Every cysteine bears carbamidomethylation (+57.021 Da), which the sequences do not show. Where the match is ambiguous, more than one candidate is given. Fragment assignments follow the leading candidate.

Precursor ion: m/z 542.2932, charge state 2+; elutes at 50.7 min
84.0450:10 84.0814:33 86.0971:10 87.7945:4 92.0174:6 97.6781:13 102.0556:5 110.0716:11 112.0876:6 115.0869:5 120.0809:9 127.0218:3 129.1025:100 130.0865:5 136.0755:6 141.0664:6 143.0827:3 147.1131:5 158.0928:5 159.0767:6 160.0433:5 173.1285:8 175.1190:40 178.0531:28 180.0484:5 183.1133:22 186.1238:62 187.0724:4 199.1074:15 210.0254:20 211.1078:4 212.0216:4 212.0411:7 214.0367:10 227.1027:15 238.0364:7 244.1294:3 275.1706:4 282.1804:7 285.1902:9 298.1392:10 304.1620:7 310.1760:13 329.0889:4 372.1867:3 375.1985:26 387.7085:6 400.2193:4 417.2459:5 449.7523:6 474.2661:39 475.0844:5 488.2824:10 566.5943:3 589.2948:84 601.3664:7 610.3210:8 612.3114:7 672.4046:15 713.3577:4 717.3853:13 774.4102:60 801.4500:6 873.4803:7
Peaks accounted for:
ion	m/z
y1 +R	175.1190
y2 +E	304.1620
y3 +A	375.1985
y4 +V	474.2661
y5 +D	589.2948
y6 +K	717.3853
y7 +G	774.4102
y7^2+	387.7085
y8 +V	873.4803
b2 +(pyro)-QV	211.1078
b3 +V	310.1760
b6 +GKD	610.3210
y1-NH3	158.0928
a1	84.0450
a2	183.1133
a3	282.1804
internal VGK	285.1902
internal VGKD	400.2193
imm K-NH3	84.0814
imm E	102.0556
imm R-NH3	112.0876
Possible peptides:
#1 (pyro)-QVVGKDVAER, probability 99%
Mods: cyclisation to pyroglutamate on the N-terminus; Chemical formula: C46H78N14O16; Precursor mass error: -0.2 ppm; Intensity explained: 46%; Backbone bonds with an ion: 8 of 9; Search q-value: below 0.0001; Protein's organism: Leishmania tarentolae

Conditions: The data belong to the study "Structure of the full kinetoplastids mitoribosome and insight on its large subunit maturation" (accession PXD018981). Species listed for the study: Leishmania tarentolae and Trypanosoma cruzi cruzi. Proteins were cut into peptides with trypsin. Recorded with HCD fragmentation (instrument: Q Exactive).